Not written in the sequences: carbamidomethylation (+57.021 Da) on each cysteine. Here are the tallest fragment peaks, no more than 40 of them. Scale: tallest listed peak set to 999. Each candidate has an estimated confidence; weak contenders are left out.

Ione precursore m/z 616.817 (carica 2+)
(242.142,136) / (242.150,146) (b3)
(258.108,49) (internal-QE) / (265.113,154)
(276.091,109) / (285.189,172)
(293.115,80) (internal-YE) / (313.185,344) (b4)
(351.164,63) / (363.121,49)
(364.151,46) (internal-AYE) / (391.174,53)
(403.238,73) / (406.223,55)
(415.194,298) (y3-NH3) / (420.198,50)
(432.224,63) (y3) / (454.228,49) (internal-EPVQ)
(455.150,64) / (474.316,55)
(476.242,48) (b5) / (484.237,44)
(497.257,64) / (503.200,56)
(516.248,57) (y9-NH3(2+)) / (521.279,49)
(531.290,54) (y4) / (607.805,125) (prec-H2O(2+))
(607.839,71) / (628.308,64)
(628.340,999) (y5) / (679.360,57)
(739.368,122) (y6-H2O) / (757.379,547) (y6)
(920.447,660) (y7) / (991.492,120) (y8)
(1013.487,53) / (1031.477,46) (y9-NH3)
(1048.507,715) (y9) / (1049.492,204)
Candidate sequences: {"AIGAYEPVQER": "confident"}
PTMs: none
Chemical formula: C54H85N15O18
Calculated monoisotopic mass: 1231.6197 Da
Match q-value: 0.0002
Protein match: GT1-family glycosyltransferase (CCNA_03455, A0A0H3CEZ7)
Location: 57-67
Species: Caulobacter vibrioides
Residues the ladder does not order: A1-I2, Q9-R11

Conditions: Source organism: Caulobacter vibrioides NA1000. Cleaved with trypsin. Source instrument: timsTOF Pro.